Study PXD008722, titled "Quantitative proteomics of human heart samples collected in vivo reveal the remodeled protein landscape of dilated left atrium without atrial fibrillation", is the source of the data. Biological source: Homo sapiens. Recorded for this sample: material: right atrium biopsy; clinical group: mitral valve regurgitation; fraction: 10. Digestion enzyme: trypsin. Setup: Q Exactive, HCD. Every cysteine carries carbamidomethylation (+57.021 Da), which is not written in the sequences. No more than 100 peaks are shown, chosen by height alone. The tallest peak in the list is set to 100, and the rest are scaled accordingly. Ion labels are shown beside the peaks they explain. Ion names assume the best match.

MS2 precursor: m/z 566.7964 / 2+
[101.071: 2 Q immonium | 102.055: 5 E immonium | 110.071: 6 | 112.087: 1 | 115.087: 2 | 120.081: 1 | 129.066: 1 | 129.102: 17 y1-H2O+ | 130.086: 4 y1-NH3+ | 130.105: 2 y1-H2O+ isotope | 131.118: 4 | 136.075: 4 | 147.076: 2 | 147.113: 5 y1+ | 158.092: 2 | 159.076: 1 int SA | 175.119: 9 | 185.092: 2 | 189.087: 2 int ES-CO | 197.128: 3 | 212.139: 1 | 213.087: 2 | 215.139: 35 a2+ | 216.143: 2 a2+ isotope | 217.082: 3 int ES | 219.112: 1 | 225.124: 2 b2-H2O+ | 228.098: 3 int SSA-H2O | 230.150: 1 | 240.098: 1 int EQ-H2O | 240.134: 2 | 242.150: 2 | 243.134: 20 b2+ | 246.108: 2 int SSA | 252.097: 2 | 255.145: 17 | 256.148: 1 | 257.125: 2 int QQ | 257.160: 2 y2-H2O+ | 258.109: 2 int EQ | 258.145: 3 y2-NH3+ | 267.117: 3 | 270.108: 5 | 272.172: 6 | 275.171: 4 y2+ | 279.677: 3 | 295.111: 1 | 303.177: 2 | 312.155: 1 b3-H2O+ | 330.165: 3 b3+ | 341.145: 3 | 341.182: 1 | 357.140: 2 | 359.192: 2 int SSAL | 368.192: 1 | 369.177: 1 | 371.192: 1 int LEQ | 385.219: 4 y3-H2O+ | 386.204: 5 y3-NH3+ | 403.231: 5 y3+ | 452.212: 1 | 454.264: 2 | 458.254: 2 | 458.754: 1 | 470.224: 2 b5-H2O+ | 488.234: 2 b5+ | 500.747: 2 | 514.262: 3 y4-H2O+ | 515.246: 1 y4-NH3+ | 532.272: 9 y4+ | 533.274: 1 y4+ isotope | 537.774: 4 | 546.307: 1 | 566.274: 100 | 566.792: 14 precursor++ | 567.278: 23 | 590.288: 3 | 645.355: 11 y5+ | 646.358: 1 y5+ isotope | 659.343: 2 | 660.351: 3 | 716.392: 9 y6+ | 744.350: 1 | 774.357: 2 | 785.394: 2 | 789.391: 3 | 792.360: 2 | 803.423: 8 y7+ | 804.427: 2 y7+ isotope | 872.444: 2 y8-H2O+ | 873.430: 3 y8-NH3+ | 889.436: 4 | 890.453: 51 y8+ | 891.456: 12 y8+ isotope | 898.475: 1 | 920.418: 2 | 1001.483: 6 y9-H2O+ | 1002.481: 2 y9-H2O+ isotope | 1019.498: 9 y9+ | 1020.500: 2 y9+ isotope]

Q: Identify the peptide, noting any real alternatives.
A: LESSALEQQK, 0.99

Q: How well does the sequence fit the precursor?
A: +1.0 ppm, based on a calculated m/z of 566.7959.